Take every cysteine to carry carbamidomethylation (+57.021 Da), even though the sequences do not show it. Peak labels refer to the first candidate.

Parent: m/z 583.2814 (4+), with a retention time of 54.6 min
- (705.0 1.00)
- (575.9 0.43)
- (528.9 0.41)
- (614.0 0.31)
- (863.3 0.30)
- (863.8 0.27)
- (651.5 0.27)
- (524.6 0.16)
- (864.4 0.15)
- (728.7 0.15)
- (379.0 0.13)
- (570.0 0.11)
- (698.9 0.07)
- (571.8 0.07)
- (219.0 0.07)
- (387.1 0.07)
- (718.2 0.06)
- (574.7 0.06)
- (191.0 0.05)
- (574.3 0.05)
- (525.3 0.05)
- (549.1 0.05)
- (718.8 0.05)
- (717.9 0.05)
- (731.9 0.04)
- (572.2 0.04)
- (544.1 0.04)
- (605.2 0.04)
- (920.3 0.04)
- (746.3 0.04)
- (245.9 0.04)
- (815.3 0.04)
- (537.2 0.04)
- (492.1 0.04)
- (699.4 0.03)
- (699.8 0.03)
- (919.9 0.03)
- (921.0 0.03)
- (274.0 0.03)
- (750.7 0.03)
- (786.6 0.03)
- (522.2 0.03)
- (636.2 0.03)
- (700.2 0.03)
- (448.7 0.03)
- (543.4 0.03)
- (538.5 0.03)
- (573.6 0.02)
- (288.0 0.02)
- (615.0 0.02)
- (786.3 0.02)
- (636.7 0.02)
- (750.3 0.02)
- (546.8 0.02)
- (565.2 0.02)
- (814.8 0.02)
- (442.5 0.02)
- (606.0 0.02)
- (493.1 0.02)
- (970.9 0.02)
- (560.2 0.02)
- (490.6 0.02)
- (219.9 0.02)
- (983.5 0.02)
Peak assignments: 705.0 y20(3+), 575.9 y17(3+), 528.9 b14(3+), 614.0 y18(3+), 863.3 y17(2+), 651.5 y19(3+), 524.6 y15(3+), 728.7 y21(3+) or b21(3+), 379.0 b3, 570.0 y17-18(3+), 571.8 y12(2+), 219.0 b2, 191.0 a2, 574.3 y6, 717.9 y14(2+), 605.2 b5, 746.3 y8, 492.1 b4, 636.2 y13(2+), 786.3 y15(2+), 814.8 y16(2+), 606.0 b5 isotope
Possible identities: {"FACLIPGHYEAGMHGDVTVAGK": "99%"}
Theoretical neutral mass: 2329.0984 Da | Mass error: -0.8 ppm

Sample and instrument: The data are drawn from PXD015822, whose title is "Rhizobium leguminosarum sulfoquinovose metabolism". The analysed material came from Rhizobium cf. leguminosarum. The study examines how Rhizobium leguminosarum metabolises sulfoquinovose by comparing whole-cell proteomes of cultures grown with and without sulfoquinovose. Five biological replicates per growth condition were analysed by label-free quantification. Experimental condition: material: whole cell lysate; treatment: sulfoquinovose. The protease used was trypsin. The measurements used LTQ Orbitrap Elite as the mass spectrometer and CID for fragmentation. Low-resolution MS/MS; allow 0.5 m/z on fragment masses.